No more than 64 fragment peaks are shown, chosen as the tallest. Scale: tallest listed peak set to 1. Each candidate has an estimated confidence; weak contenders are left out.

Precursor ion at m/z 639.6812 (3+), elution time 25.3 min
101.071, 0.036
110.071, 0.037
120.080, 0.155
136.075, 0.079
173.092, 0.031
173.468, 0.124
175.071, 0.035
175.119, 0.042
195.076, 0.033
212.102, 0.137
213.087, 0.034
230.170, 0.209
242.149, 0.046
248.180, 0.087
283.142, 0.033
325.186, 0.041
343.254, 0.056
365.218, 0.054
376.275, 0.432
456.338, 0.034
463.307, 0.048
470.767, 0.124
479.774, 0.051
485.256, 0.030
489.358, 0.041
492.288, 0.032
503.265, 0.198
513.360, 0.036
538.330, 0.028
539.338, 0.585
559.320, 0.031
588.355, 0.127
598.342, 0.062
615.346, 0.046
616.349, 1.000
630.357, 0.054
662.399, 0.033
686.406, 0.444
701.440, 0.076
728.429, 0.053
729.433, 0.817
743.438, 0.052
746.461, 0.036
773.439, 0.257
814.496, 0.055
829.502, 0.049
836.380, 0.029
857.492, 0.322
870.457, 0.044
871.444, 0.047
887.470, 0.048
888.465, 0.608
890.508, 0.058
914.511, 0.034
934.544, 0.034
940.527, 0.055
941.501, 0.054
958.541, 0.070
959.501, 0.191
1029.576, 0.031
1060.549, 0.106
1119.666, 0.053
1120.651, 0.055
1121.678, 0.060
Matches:
* (tmt)-EGSLLQTAN(deam)SFYK(tmt) (confidence 0.99)
Mods: a TMT 6/10/11-plex tag on the N-terminus, deamidation on N9 and a TMT 6/10/11-plex tag on K13
Molecular formula: C81[13C]8H139N17[15N]2O27
Calculated monoisotopic mass: 1916.0297 Da
Precursor mass error: -4.1 ppm
Explained intensity: 76%
Bonds covered: 10 of 12
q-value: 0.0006
Protein match: Protein transport protein SEC24 (CTHT_0048450, G0SB06)
Position in protein: 500-512
Measured neutral mass: 1916.022 Da
Order not fixed by the main ion series: E1-S3
Marked peaks: {"y1": 376.28, "y2": 539.34, "y3": 686.41, "y4": 773.44, "y5": 888.47, "y6": 959.50, "y7": 1060.55, "b3": 503.27, "b4": 616.35, "b5": 729.43, "b6": 857.49, "b7": 958.54, "b8": 1029.58, "y5-H2O": 870.46, "y5-NH3": 871.44, "b3-H2O": 485.26, "b4-H2O": 598.34, "b7-H2O": 940.53, "a4": 588.36, "a5": 701.44, "a6": 829.50, "internal-TA": 173.09, "internal-LQ": 242.15, "immonium Q": 101.07, "immonium F": 120.08, "immonium Y": 136.08, "intact tag": 230.17}

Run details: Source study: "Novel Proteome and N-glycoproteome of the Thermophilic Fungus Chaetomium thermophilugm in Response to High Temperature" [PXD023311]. Organism(s): Thermochaetoides thermophila. Sample conditions: strain: CGMCC 3.17990; material: mycelium; medium: CCM medium; time: 3 days growth; temperature: 30, 50 and 55 °C mixed in one TMT set; fraction: 1. Proteolysis was carried out with trypsin. Spectra were acquired by HCD fragmentation; the instrument was Q Exactive Plus.